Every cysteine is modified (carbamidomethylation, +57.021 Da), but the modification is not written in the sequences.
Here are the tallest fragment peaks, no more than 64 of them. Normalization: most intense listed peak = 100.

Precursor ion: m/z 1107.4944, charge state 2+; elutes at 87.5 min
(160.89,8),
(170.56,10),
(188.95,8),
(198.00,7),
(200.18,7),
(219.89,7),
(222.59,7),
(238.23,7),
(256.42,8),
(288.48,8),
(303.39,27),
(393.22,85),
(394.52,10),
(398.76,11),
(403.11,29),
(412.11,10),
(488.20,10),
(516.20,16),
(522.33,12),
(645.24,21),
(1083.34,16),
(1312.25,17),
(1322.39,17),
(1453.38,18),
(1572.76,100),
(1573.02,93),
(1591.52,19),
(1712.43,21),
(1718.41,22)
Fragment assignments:
m/z 403.11: b3 +(pyro)-QCM
m/z 516.20: b4 +L
m/z 645.24: b5 +E
m/z 488.20: a4
ID: (pyro)-QCMLEILDTAGTEQFTAM(ox)R
ID confidence: toss-up
Neutral mass: 2212.974 Da

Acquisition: Origin (species): Schistosoma mansoni. Reanalysis of shotgun proteomics data from dissected esophageal fragments of adult Schistosoma mansoni worms, aimed at characterising esophageal gland proteins (such as MEG proteins) as potential vaccine antigens. The original design compared esophageal fragments with the posterior male body as a reference proteome. The sample: material: esophageal fragment of adult worm; time: adult, 45 days after mouse infection. The digesting enzyme was trypsin. MS used: Q Exactive HF.